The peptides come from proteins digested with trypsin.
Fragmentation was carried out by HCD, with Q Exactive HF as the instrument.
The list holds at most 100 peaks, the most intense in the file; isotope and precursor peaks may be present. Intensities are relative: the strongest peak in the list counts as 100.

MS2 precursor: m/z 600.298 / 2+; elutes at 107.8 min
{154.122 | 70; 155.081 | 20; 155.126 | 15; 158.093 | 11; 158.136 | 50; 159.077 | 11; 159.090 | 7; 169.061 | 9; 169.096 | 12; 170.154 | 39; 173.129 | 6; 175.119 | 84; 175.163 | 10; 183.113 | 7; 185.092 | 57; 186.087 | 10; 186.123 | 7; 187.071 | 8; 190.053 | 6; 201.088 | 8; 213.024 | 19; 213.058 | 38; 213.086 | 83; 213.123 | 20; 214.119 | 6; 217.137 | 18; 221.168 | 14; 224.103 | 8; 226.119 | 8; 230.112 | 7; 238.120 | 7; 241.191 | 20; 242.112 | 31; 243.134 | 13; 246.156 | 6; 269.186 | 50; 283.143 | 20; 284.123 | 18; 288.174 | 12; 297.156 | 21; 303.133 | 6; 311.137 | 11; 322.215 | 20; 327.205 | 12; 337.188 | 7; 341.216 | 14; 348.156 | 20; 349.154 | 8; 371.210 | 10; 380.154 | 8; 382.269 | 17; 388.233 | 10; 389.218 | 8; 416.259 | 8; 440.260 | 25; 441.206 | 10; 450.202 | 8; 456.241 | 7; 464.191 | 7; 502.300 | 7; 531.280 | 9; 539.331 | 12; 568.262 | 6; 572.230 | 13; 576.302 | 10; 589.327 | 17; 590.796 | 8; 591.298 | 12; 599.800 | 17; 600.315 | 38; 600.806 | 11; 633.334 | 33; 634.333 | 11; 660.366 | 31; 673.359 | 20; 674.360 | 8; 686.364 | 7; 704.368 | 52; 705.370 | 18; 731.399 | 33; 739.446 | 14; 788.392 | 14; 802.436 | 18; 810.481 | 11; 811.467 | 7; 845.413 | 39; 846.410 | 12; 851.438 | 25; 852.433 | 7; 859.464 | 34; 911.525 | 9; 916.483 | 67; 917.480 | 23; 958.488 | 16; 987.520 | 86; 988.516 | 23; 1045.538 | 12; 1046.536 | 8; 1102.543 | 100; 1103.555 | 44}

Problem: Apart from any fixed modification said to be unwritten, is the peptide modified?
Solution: No, none.

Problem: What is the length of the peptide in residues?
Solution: Number of residues: 12.

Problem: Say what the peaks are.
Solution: 1102.543 y11, 175.119 y1, 1103.555 y11 isotope, 845.413 y8, 242.112 b3, 155.081 b2, 673.359 y6, 958.488 y9, 788.392 y7, 846.410 y8 isotope, 1045.538 y10, 591.298 precursor-H2O(2+), 158.093 y1-NH3, 674.360 y6 isotope, 1046.536 y10 isotope, 224.103 b3-H2O, 416.259 y4, 337.188 y6(2+), 214.119 a3, 246.156 y2

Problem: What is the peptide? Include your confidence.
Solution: PGSLGDQEGLAR
Probability correct: 99%

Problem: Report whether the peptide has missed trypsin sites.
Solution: Missed cleavages: none.

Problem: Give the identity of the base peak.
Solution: m/z 1102.543 corresponds to y11, i.e. the last 11 residues (GSLGDQEGLAR), charge 1+.